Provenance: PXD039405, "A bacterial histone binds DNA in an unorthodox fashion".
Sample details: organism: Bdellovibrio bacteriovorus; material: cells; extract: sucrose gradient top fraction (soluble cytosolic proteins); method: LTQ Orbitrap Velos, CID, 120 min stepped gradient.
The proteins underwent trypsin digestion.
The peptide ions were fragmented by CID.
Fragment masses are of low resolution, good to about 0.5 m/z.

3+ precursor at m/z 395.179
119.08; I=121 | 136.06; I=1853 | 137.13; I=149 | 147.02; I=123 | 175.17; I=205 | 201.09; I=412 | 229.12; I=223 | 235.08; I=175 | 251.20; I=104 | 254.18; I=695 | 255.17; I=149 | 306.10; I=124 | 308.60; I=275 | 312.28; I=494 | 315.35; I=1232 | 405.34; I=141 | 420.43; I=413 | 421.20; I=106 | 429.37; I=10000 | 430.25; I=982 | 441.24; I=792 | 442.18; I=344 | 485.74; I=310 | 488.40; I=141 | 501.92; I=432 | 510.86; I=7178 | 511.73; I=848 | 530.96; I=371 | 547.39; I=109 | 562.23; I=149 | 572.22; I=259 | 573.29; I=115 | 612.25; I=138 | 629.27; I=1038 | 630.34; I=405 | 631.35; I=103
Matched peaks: y1 = 175.17 | y2 = 312.28 | y3 = 441.24 | y4 = 572.22 | y5 = 629.27 | y5²⁺ = 315.35 | y7²⁺ = 429.37 | y8²⁺ = 510.86 | b3 = 442.18 | y8-H2O²⁺ = 501.92 | imm Y = 136.06 | y4 M+1 = 573.29 | y5 M+1 = 630.34
Candidate: YYDLGMEHR
Probability correct: 0.99
PTMs: none
Elemental formula: C52H74N14O16S
Monoisotopic mass: 1182.5128 Da
Bonds covered: 8 of 8
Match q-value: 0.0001
Precursor neutral mass: 1182.515 Da